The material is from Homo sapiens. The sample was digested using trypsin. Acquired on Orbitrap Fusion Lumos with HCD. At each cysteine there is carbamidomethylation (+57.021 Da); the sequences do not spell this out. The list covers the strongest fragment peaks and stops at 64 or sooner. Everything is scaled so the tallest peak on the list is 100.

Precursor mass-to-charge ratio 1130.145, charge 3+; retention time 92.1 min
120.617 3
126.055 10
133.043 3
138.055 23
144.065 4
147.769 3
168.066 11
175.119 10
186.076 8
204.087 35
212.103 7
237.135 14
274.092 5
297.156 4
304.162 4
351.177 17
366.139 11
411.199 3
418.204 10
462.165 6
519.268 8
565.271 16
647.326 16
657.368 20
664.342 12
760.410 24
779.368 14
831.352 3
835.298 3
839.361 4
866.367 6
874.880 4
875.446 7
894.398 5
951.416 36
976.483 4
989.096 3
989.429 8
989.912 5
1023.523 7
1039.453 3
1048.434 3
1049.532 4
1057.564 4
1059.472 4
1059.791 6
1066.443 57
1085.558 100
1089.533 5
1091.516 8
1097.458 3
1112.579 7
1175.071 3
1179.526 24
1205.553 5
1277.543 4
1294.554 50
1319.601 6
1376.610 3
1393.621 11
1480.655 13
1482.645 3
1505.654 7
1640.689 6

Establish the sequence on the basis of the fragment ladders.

The neutral mass is 3387.413 Da for the 3+ precursor at m/z 1130.145.

y ions, from the C-terminus, starting at water plus a proton (19.018):
y1 175.119: +156.101 = R
y2 304.162: +129.043 = E
y3 418.204: +114.042 = N
y4 565.271: +147.067 = F
y5 664.342: +99.071 = V
y6 779.368: +115.026 = D
y7 894.398: +115.030 = D
y8 951.416: +57.018 = G
y9 1066.443: +115.027 = D
y10 1179.526: +113.083 = L/I
y11 1294.554: +115.028 = D
y12 1393.621: +99.067 = V
y13 1480.655: +87.034 = S
y14 1640.689: +160.034 = C(+57.02)
MH+ exceeds the last y ion by 1747.73, corresponding to a gap, left open

Take a proton (1.007) as the start and read the b series from the N-terminus:
b2 237.135: +236.128 = maybe H + V; order not shown
b3 351.177: +114.042 = N
b5 519.268: +168.091 = maybe A + P; order not shown
b6 647.326: +128.058 = Q
b7 760.410: +113.084 = L/I
b9 976.483: +216.073 = maybe D + T, or E + S; order not shown
b10 1091.516: +115.033 = D
b11 1205.553: +114.037 = N
b12 1319.601: +114.048 = N
b13 1376.610: +57.009 = G
b14 1505.654: +129.044 = E

Joining the ladders at b 1505.654 and y 1640.689: 243.08 = maybe D + Q, or E + N, or G + W; order not shown

Combined: <236.128>N<168.091>QL<216.073>DNNGE<243.08>CSVDLDGDDVFNER. These steps give only the mass of each gap. Mass does not tell L from I, so L stands for either.

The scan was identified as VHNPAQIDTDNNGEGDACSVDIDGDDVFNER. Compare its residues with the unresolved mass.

VH weighs 236.127, for the gap of 236.128.
PA weighs 168.090, for the gap of 168.091.
DT weighs 216.075, for the gap of 216.073.
GDA weighs 243.086, for the gap of 243.08.
Calculated mass 3387.418 Da; observed 3387.413 Da.

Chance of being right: 99%
Interpreted peaks: C(cam) immonium at 133.043; y1 at 175.119; internal NP at 212.103; b2 at 237.135; internal PAQ at 297.156; y2 at 304.162; b3 at 351.177; internal NPAQ at 411.199; y3 at 418.204; internal CSVD at 462.165; b5 at 519.268; y4 at 565.271; b6 at 647.326; y5 at 664.342; b7 at 760.410; y6 at 779.368; b16++ at 839.361; b17-NH3++ at 866.367; b17++ at 874.880; y7 at 894.398; y8 at 951.416; b9 at 976.483; y9-H2O at 1048.434; y9 at 1066.443; b10 at 1091.516; y10 at 1179.526; b11 at 1205.553; y11 at 1294.554; b12 at 1319.601; b13 at 1376.610; y12 at 1393.621; y13 at 1480.655; b14 at 1505.654; y14 at 1640.689